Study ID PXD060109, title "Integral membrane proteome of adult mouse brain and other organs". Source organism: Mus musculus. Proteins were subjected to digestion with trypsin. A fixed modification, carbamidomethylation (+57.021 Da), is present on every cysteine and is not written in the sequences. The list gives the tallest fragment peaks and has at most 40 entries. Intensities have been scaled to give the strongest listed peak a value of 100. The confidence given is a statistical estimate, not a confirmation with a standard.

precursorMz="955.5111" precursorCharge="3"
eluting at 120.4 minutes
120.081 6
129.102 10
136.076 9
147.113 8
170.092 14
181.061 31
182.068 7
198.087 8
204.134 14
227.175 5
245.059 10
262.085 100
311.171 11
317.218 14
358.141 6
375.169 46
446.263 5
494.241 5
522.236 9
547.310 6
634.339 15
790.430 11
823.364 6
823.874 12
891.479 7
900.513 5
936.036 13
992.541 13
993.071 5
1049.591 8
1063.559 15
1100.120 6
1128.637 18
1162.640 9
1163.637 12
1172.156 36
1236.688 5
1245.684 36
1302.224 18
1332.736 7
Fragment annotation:
147.113	y1
204.134	y2
317.218	y3
446.263	y4
547.310	y5
900.513	y19(2+)
936.036	y20(2+)
1049.591	y22(2+)
1100.120	y23(2+)
1128.637	y24(2+)
1172.156	y25(2+)
1245.684	y26(2+)
1302.224	y27(2+)
262.085	b2
375.169	b3
522.236	b4
129.102	y1-H2O
1163.637	y25-NH3(2+)
1236.688	y26-H2O(2+)
198.087	b2-CH4SO
245.059	b2-NH3
311.171	b3-CH4SO
358.141	b3-NH3
494.241	a4
120.081	imm. F
Proposed peptide: NM[+15.9949]LFSGTNIASGKALGVAVATGLQTELGK
Match confidence: strong
Not ruled out: -
Modifications: oxidation on M2
Error: +0.0 ppm
Bonds covered: 13 of 28
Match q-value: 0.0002
Source protein: Sarcoplasmic/endoplasmic reticulum calcium ATPase 3 (Atp2a3, Q64518)
Protein positions: 206-234
Neutral mass: 2863.511 Da